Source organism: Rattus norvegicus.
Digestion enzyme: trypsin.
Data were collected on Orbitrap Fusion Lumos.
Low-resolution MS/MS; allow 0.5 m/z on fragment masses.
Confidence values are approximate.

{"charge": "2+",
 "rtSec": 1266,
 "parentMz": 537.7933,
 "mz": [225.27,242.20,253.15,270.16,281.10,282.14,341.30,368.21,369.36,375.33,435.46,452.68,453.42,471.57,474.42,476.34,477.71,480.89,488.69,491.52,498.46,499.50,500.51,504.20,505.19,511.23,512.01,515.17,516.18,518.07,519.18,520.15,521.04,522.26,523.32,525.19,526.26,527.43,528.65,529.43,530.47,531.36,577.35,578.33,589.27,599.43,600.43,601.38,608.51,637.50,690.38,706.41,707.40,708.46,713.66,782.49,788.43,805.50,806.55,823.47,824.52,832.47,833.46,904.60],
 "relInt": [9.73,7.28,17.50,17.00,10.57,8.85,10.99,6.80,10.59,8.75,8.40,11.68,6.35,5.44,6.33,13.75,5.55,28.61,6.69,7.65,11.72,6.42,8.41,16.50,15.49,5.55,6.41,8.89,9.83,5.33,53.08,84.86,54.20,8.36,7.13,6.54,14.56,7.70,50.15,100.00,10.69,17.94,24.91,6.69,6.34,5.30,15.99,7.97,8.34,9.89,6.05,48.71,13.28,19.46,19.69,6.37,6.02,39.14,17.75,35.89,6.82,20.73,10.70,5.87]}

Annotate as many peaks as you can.
528.65 parent-H2O++, 706.41 y6, 805.50 y7, 577.35 y5, 806.55 y7 iso1, 270.16 b3, 476.34 y4, 707.40 y6 iso1, 498.46 b5, 341.30 a4, 369.36 b4, 375.33 y3, 242.20 a3, 578.33 y5 iso1, 788.43 y7-NH3, 904.60 y8, 599.43 b6

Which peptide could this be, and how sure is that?
IGVVETTAER
Confidence: 99%
Other contenders: none found